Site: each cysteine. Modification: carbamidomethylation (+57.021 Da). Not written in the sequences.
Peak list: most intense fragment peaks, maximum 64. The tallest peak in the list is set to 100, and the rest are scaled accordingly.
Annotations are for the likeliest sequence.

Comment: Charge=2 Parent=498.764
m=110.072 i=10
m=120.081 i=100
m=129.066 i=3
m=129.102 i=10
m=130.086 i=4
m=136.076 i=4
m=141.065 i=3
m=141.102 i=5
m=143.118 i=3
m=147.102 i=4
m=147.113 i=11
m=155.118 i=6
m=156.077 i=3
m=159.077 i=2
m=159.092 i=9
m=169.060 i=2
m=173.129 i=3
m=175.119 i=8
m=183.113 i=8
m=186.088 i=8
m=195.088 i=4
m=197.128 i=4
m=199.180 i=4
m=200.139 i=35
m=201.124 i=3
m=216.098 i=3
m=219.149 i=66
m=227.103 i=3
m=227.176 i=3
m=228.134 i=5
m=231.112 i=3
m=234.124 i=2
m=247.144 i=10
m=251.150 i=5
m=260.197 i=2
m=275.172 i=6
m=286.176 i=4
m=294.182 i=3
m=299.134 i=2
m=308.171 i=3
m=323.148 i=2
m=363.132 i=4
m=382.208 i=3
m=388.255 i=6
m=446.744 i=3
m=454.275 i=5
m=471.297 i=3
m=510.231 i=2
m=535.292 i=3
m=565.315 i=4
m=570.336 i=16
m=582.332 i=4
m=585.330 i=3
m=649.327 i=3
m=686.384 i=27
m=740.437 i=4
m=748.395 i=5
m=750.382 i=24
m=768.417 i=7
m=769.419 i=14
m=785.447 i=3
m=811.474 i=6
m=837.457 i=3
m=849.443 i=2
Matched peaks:
| m/z | ion |
|---|---|
| 120.08 | immonium F |
| 129.07 | internal GA |
| 129.10 | y1-H2O |
| 130.09 | y1-NH3 |
| 147.11 | y1 |
| 200.14 | y2-H2O |
| 201.12 | y2-NH3 |
| 216.10 | internal TN |
| 219.15 | a2 |
| 247.14 | b2 |
| 275.17 | y3 |
| 363.13 | internal TNM[+15.9949] |
| 388.26 | y4 |
| 535.29 | y5 |
| 649.33 | y6 |
| 686.38 | y7-CH4SO |
| 750.38 | y7 |
| 785.45 | y8-CH4SO |
| 849.44 | y8 |
Candidate: FVTNM[+15.9949]LGAK
Confidence: 0.99
Modified residues: oxidation on M5
Elemental formula: C44H73N11O13S
Monoisotopic mass: 995.5110 Da
Share of listed intensity explained: 61%
Bond coverage: 7 of 8
Order taken from the database: G7-A8

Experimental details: Organism: Chlamydomonas reinhardtii. The study asks how different transition zone proteins control the protein composition of cilia in Chlamydomonas reinhardtii. Cilia were isolated from wild type and three transition zone mutants (tctn1, cep290, nphp4) and profiled by label-free proteomics. The sample: strain: 21gr (CC-1690, mt+); genotype: wild type; material: cilia. Enzyme used for proteolysis: trypsin. Spectra from Q Exactive HF, fragmentation method HCD.